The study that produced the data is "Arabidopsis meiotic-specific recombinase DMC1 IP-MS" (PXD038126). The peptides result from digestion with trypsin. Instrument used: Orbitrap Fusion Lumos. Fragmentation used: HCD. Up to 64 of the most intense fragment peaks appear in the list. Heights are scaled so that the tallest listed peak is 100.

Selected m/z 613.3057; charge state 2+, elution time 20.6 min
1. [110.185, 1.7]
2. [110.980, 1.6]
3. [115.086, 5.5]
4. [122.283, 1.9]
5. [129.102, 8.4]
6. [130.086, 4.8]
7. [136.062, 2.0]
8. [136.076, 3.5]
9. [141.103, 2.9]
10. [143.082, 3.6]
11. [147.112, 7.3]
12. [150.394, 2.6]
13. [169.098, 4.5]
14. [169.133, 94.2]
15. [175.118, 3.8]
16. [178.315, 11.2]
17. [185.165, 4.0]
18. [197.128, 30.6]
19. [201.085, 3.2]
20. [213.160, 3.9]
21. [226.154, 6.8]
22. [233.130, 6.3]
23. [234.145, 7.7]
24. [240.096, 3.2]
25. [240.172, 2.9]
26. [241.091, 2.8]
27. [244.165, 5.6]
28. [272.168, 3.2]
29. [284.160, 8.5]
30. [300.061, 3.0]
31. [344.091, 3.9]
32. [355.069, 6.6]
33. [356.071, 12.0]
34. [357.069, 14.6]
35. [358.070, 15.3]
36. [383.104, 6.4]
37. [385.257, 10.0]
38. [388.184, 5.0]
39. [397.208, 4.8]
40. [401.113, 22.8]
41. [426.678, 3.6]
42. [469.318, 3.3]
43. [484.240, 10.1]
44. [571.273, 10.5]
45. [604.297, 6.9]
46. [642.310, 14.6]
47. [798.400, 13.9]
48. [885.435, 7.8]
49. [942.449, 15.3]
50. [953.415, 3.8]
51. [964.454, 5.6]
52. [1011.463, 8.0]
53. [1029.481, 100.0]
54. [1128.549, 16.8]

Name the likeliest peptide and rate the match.
#1 PVSGSGVASSYSK (0.99)

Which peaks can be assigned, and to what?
{"129.10": "y1-H2O", "130.09": "y1-NH3", "136.08": "imm Y", "147.11": "y1", "169.13": "a2", "197.13": "b2", "234.15": "y2", "284.16": "b3", "397.21": "y3", "484.24": "y4", "571.27": "y5", "604.30": "precursor-H2O²⁺", "642.31": "y6", "798.40": "y8", "885.44": "y9", "942.45": "y10", "1011.46": "y11-H2O", "1029.48": "y11", "1128.55": "y12"}

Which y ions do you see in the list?
y1, y2, y3, y4, y5, y6, y8, y9, y10, y11 and y12.

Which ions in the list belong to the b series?
b2 and b3.

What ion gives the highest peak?
The peak at m/z 1029.481 is assigned to y11, which represents the last 11 residues (SGSGVASSYSK), charge 1+.